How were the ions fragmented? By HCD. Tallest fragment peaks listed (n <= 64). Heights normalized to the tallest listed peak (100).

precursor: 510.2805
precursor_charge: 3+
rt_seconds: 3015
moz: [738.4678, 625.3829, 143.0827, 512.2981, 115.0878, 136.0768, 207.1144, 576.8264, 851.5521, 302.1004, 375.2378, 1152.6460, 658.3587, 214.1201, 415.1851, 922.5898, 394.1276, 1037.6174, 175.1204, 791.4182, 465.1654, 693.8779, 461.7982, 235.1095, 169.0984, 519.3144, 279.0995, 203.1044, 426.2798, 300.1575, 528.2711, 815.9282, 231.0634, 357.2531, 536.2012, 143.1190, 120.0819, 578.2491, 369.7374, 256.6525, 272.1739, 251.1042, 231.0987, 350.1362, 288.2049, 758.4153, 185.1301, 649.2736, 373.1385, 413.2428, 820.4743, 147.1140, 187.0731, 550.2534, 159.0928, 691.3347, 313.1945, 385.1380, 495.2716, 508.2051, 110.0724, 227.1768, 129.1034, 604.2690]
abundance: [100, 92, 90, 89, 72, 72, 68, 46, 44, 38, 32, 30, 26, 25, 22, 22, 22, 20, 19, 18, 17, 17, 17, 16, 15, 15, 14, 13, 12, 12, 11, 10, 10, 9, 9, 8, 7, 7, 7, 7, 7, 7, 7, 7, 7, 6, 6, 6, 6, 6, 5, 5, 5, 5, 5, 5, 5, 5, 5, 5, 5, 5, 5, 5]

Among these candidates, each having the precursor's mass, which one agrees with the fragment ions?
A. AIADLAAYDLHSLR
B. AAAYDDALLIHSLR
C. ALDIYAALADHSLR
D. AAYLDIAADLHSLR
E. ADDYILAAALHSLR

It's B: AAAYDDALLIHSLR. Counting the matched b and y ions gives 8 for A, 21 for B, 8 for C, 9 for D and 12 for E.

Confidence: 0.99
Annotated peaks:
110.0724  immonium H
115.0878  a2
136.0768  immonium Y
143.0827  b2
175.1204  y1
185.1301  internal AL
187.0731  internal DA
207.1144  internal AY-CO
214.1201  b3
227.1768  internal LL
231.0634  internal DD
235.1095  internal AY
251.1042  internal YD-CO
256.6525  y4++
279.0995  internal YD
288.2049  y2
300.1575  internal DAL
302.1004  internal DDA
313.1945  y5++
350.1362  internal AYD
369.7374  y6++
375.2378  y3
394.1276  internal YDD
413.2428  internal DALL
415.1851  internal DDAL
426.2798  y7++
461.7982  y8++
465.1654  internal AYDD
495.2716  y4-NH3
512.2981  y4
519.3144  y9++
576.8264  y10++
625.3829  y5
658.3587  y11++
693.8779  y12++
738.4678  y6
851.5521  y7
922.5898  y8
1037.6174  y9
1152.6460  y10